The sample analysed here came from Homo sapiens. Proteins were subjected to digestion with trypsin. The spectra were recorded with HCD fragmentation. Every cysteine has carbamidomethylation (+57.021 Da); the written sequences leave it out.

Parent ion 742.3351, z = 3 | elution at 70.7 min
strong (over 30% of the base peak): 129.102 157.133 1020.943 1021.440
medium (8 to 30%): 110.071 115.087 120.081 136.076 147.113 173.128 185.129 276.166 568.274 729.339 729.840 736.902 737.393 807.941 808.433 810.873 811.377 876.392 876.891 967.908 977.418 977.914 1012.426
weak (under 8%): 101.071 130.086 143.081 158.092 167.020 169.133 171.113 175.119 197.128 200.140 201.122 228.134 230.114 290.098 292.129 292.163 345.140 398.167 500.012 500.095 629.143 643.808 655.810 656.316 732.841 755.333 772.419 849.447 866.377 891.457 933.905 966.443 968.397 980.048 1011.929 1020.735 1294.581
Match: AISSDMYFGRQSQADYETR
Reliability: 99%
PTMs: none; Elemental formula: C94H141N27O34S; Calculated monoisotopic mass: 2223.9855 Da; Precursor error: -0.9 ppm; Explained intensity: 69%; Protein: ADP-ribosylation factor GTPase-activating protein 3 (ARFGAP3, Q9NP61); Position in protein: 426-444; Order not shown by the fragments: A1-I2, G9-D15, Y16-E17
Peak assignments:
1021.440	y17++ isotope
157.133	a2
1020.943	y17++
185.129	b2
811.377	y13++ isotope
977.914	y16++ isotope
876.891	y14++ isotope
136.076	imm. Y
568.274	y4
810.873	y13++
120.081	imm. F
729.840	y12++ isotope
729.339	y12++
276.166	y2
876.392	y14++
977.418	y16++
1012.426	y17-NH3++
173.128	int IS-CO
933.905	y15++
656.316	y11++ isotope
655.810	y11++
290.098	int SSD
201.122	int IS
1011.929	y17-H2O++
175.119	y1
158.092	y1-NH3
101.071	imm. Q